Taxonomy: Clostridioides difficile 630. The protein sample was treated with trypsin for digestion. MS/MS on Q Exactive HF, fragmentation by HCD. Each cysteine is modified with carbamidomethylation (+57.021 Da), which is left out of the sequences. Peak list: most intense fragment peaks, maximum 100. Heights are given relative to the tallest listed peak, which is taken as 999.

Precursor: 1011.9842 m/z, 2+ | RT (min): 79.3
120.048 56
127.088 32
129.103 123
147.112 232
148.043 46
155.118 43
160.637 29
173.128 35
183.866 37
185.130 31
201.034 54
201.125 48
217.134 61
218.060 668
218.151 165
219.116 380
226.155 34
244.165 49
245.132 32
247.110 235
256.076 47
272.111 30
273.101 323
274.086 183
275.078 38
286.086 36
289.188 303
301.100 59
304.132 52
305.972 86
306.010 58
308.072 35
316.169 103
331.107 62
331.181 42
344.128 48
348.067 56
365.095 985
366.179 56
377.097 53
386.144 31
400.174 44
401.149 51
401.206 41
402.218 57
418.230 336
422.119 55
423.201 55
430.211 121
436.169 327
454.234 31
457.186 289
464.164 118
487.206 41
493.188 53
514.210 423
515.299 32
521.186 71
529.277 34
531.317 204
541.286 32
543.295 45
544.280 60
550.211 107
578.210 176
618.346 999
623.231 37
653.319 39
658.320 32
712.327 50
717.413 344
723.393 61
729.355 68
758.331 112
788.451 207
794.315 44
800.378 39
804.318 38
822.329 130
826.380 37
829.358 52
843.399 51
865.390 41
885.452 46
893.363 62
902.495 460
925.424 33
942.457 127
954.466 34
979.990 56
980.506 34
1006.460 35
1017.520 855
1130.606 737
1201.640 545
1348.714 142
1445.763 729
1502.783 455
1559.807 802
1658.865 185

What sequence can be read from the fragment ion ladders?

The precursor at m/z 1011.9842 with charge 2+ has a neutral mass of 2021.954 Da.

With water plus a proton (19.018) as the starting point, the y ladder from the C-terminus reads:
y1 147.112: +128.094 = K
y2 218.151: +71.039 = A
y3 289.188: +71.037 = A
y4 418.230: +129.042 = E
y5 531.317: +113.087 = L/I
y6 618.346: +87.029 = S
y7 717.413: +99.067 = V
y8 788.451: +71.038 = A
y9 902.495: +114.044 = N
y10 1017.520: +115.025 = D
y11 1130.606: +113.086 = L/I
y12 1201.640: +71.034 = A
y13 1348.714: +147.074 = F
y14 1445.763: +97.049 = P
y15 1502.783: +57.020 = G
y16 1559.807: +57.024 = G
y17 1658.865: +99.058 = V
From the last y ion to the whole peptide (MH+): 364.10 = a stretch of undetermined residues

The b ladder begins at 1.007 (a proton) and is read from the N-terminus:
b2 218.060: +217.053 = tentatively C(+57.02) + G, order unknown
b3 365.095: +147.035 = M(+15.99)
b4 464.164: +99.069 = V
b5 521.186: +57.022 = G
b6 578.210: +57.024 = G
b8 822.329: +244.119 = tentatively F + P, or L/I + M, order unknown
b9 893.363: +71.034 = A
b10 1006.460: +113.097 = L/I

These singly charged ions give only part of the sequence: [217.053 Da]M[Oxidation]VGGPFALDNAVSLEAAK. Each L may be isoleucine.

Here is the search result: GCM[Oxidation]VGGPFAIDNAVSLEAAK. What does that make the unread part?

GC[Carbamidomethyl] accounts for the 217.053 gap (calc. 217.052).
Peptide mass: 2021.955 Da (calculated).

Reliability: near certain, 99%
Fragment annotation: 129.10 -> y1-18; 147.11 -> y1; 185.13 -> internal AI; 201.13 -> y2-17; 218.06 -> b2; 218.15 -> y2; 219.12 -> internal M[Oxidation]V-28; 247.11 -> internal M[Oxidation]V; 289.19 -> y3; 304.13 -> internal M[Oxidation]VG; 308.07 -> internal CM[Oxidation]; 316.17 -> internal PFA; 365.10 -> b3; 401.21 -> y4-17; 418.23 -> y4; 436.17 -> a4; 457.19 -> b5-64; 464.16 -> b4; 493.19 -> a5; 514.21 -> b6-64; 521.19 -> b5; 531.32 -> y5; 544.28 -> internal PFAID; 550.21 -> a6; 578.21 -> b6; 618.35 -> y6; 658.32 -> internal PFAIDN; 717.41 -> y7; 723.39 -> y14^2; 758.33 -> b8-64; 788.45 -> y8; 804.32 -> b8-18; 822.33 -> b8; 893.36 -> b9; 902.50 -> y9; 942.46 -> b10-64; 979.99 -> precursor-64^2; 1006.46 -> b10; 1017.52 -> y10; 1130.61 -> y11; 1201.64 -> y12; 1348.71 -> y13; 1445.76 -> y14; 1502.78 -> y15; 1559.81 -> y16; 1658.87 -> y17